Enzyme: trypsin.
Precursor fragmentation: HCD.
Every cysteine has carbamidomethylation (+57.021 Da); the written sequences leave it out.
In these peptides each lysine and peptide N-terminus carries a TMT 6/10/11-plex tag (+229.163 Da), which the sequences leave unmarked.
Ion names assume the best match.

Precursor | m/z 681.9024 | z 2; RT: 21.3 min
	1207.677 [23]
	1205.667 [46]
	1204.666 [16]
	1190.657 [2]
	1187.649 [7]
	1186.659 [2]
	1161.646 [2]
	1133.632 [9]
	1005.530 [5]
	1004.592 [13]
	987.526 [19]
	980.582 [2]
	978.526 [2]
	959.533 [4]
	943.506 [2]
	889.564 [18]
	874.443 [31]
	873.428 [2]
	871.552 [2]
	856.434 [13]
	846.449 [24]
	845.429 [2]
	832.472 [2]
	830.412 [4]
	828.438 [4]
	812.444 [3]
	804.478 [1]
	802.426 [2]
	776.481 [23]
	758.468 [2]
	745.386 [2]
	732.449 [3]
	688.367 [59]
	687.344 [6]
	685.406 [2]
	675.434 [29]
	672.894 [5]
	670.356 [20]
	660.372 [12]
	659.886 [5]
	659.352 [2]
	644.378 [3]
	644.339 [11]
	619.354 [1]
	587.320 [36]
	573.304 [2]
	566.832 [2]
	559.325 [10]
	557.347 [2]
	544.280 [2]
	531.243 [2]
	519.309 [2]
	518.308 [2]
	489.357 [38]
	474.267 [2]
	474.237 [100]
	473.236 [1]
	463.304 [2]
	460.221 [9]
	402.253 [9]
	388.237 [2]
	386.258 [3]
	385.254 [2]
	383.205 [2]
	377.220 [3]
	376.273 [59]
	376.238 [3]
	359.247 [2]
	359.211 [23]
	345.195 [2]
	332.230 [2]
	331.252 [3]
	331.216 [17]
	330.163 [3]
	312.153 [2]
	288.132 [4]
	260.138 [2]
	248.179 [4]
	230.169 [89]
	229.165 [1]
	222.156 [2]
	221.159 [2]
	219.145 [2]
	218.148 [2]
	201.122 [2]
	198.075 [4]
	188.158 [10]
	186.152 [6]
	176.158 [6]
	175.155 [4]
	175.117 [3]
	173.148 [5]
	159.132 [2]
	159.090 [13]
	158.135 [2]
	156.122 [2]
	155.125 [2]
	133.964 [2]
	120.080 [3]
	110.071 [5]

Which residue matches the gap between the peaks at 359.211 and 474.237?
For a gap of 115.026, the match is aspartate (D), with residue mass 115.027.

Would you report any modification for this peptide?
No, none to report.

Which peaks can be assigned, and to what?
y1 +K = 376.273, y2 +L = 489.357, y3 +W = 675.434, y4 +T = 776.481, y5 +L = 889.564, y6 +D = 1004.592, b1 +E = 359.211, b2 +D = 474.237, b3 +L = 587.320, b4 +T = 688.367, b5 +W = 874.443, b6 +L = 987.526, y1-NH3 = 359.247, y4-H2O = 758.468, y5-H2O = 871.552, b4-H2O = 670.356, b5-H2O = 856.434, a1 = 331.216, a3 = 559.325, a4 = 660.372, a5 = 846.449, a6 = 959.533, precursor-H2O++ = 672.894, int. TW-CO = 260.138, int. TW = 288.132, int. DLT-H2O = 312.153, int. DLT = 330.163, W immonium = 159.090, tag ion = 230.169

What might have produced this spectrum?
1. EDLTWLK (confident)

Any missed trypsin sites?
The peptide contains none.